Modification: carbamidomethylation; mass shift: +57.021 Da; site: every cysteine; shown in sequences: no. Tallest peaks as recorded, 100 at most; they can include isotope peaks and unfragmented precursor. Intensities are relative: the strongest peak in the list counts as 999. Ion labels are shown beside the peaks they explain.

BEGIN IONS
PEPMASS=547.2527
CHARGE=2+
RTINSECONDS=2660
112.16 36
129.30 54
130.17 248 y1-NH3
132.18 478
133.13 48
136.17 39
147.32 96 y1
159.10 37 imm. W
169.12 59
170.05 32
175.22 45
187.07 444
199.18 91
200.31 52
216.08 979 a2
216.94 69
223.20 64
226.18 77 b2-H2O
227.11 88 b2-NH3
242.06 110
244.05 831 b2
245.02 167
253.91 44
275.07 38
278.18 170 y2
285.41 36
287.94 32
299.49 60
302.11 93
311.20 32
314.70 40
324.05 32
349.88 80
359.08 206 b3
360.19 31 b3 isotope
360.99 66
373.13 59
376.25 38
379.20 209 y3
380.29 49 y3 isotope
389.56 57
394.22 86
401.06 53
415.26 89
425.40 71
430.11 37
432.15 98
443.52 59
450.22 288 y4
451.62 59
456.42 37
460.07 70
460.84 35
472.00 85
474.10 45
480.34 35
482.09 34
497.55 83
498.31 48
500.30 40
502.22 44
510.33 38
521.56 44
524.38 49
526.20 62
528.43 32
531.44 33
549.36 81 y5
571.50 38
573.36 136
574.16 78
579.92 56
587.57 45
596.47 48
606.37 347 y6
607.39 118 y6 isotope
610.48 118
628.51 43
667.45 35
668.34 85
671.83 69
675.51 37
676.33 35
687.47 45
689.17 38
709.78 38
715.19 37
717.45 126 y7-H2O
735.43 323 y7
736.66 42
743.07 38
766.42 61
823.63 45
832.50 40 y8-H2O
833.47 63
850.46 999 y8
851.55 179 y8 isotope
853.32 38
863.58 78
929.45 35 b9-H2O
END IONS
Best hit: GWDEGVATMK [99%]
Modified residues: none; Molecular formula: C47H72N12O16S; Calculated monoisotopic mass: 1092.4910 Da; Error: -0.1 ppm; Backbone bonds with an ion: 8 of 9; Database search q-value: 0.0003; Organism: Methylorubrum extorquens; Precursor neutral mass: 1092.491 Da; Residues whose order the peaks leave open: G1-W2

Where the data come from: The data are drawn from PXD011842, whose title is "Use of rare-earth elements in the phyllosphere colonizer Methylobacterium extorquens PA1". The sample under study is from Methylorubrum extorquens PA1. Enzyme used for proteolysis: trypsin. The spectra come from Orbitrap Fusion, and fragmentation was by HCD. Fragment m/z values are accurate only to about 0.5.